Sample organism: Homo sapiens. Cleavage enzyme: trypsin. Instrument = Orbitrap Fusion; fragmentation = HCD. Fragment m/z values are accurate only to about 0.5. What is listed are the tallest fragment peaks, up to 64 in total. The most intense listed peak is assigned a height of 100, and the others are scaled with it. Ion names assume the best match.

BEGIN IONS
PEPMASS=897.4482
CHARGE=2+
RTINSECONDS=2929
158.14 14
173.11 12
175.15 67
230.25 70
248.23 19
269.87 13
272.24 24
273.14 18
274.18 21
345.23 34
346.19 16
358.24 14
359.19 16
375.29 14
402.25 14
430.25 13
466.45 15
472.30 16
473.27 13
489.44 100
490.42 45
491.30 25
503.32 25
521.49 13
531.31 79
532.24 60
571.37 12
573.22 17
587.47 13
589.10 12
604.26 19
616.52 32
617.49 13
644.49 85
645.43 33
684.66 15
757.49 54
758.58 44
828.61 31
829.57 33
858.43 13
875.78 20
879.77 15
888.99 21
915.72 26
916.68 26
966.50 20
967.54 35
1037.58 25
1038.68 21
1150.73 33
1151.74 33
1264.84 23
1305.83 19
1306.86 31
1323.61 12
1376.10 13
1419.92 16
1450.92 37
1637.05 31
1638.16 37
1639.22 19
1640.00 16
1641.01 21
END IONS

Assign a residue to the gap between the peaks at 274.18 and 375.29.
For a gap of 101.11, the match is threonine (T), with residue mass 101.05.

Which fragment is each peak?
m/z 175.15: y1
m/z 274.18: y2
m/z 375.29: y3
m/z 489.44: y4
m/z 604.26: y5
m/z 966.50: y9
m/z 1037.58: y10
m/z 1150.73: y11
m/z 345.23: b1
m/z 402.25: b2
m/z 531.31: b3
m/z 644.49: b4
m/z 757.49: b5
m/z 828.61: b6
m/z 915.72: b7
m/z 1305.83: b11
m/z 1419.92: b12
m/z 158.14: y1-NH3
m/z 358.24: y3-NH3
m/z 472.30: y4-NH3
m/z 587.47: y5-NH3
m/z 503.32: a3
m/z 616.52: a4
m/z 645.43: b4 13C
m/z 1038.68: y10 13C

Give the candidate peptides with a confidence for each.
(+229.16)-DGEILASGSMDNTVR
How sure: 0.99

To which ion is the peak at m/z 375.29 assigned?
That peak, m/z 375.29, is y3: the last 3 residues (TVR), charge 1+.

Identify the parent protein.
Transcription initiation factor TFIID subunit 5 (TAF5, Q15542), residues 722 to 736.

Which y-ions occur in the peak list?
y1, y2, y3, y4, y5, y9, y10 and y11.